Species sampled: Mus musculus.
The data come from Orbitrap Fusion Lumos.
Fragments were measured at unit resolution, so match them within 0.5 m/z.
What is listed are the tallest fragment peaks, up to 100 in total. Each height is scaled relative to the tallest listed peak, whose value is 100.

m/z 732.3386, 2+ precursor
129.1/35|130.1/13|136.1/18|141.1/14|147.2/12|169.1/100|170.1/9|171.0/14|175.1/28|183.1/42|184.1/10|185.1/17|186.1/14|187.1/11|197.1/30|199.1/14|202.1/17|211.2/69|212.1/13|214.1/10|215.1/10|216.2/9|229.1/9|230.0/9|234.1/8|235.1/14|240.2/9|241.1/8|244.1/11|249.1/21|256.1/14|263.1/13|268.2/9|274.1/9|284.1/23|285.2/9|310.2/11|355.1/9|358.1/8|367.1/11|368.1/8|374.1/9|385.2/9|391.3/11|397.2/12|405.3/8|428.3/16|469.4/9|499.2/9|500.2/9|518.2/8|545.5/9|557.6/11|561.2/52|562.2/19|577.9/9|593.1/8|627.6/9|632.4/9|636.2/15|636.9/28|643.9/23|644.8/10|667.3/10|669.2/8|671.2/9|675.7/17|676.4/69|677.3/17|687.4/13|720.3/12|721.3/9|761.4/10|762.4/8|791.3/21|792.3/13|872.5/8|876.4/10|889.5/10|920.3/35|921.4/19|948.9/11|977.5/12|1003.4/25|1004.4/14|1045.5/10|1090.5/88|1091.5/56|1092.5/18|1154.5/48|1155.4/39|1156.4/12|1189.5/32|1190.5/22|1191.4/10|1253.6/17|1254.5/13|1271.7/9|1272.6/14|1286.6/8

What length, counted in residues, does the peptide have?
Number of residues: 13.

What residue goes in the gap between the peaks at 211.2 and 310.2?
Between the peaks lies a gap of 99.0, matching valine (V), for which the residue mass is 99.1.

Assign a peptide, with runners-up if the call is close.
LPVSM[Oxidation]EDDGLSER (99%)

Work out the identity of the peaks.
* 211.2 = b2+
* 676.4 = y6+
* 561.2 = y5+
* 1154.5 = y10+
* 183.1 = a2+
* 1155.4 = y10+ iso1
* 920.3 = y8+
* 175.1 = y1+
* 791.3 = y7+
* 562.2 = y5+ iso1
* 921.4 = y8+ iso1
* 1253.6 = y11+
* 677.3 = y6+ iso1
* 1254.5 = y11+ iso1
* 792.3 = y7+ iso1
* 397.2 = b4+
* 391.3 = y3+
* 310.2 = b3+
* 577.9 = y10++

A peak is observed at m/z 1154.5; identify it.
Ion: y10+. m/z: 1154.5. Corresponds to the last 10 residues (SMEDDGLSER), charge 1+.

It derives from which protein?
Small subunit processome component 20 homolog (Utp20, Q5XG71), residues 660 to 672.

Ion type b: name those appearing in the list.
b2, b3 and b4.